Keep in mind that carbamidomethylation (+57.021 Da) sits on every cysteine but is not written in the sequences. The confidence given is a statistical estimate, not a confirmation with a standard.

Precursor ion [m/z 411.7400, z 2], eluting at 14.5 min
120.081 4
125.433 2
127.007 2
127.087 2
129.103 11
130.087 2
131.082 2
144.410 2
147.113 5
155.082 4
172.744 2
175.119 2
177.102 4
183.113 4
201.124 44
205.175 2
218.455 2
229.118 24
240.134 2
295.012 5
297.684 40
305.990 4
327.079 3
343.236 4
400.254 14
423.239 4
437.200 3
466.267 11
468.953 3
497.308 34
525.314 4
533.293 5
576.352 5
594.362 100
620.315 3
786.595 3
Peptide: VQ[Deamidated]PPGPVK (confidence 0.99)
Mods: deamidation on Q2
Elemental formula: C38H63N9O11
Calculated mass: 821.4647 Da
Mass error: +0.9 ppm
Explained intensity: 77%
Bonds covered: 5 of 7
Protein: NudC domain-containing protein 3 (NUDCD3, Q8IVD9)
Organism: Homo sapiens
Residues whose order the peaks leave open: V1-Q2, P6-V7
Peaks accounted for: 594.362: y6; 201.124: a2; 297.684: y6++; 497.308: y5; 229.118: b2; 400.254: y4; 129.103: y1-H2O; 147.113: y1; 343.236: y3; 155.082: int PG; 130.087: y1-NH3; 127.087: int PG-CO

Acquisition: This sample is of Homo sapiens origin. Proteins were subjected to digestion with trypsin. Fragmentation technique: HCD.